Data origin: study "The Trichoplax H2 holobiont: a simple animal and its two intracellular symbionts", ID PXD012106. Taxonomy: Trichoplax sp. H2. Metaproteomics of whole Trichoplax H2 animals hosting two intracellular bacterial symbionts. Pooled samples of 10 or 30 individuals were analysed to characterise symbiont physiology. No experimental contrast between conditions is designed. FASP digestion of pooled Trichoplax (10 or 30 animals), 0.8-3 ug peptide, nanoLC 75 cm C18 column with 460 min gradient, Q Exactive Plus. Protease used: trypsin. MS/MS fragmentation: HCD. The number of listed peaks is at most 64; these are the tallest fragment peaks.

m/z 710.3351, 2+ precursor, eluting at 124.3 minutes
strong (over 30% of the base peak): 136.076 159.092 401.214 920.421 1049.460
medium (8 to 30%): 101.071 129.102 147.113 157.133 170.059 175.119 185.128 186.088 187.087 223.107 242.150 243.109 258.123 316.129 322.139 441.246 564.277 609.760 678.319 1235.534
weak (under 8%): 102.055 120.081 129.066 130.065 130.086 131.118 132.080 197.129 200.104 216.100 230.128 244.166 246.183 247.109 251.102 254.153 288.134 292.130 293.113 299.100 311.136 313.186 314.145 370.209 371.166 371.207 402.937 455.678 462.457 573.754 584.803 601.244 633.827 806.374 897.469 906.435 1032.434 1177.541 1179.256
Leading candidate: IAWENQNYPER
ID confidence: 99%
Modified residues: none; Formula: C63H90N18O20; Calculated monoisotopic mass: 1418.6579 Da; Explained intensity: 65%; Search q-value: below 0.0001; Protein: Acetyl-CoA carboxylase (TRIADDRAFT_22916, B3RSH2)
Peak assignments:
175.119: y(1)
401.214: y(3)
564.277: y(4)
678.319: y(5)
806.374: y(6)
920.421: y(7)
1049.460: y(8)
1235.534: y(9)
185.128: b(2)
371.207: b(3)
1032.434: y(8)-NH3
609.760: y(9)-NH3²⁺
157.133: a(2)
230.128: int(AW-CO)
243.109: int(NQ)
258.123: int(AW)
288.134: int(WE-CO)
316.129: int(WE)
101.071: immonium Q
102.055: immonium E
136.076: immonium Y
159.092: immonium W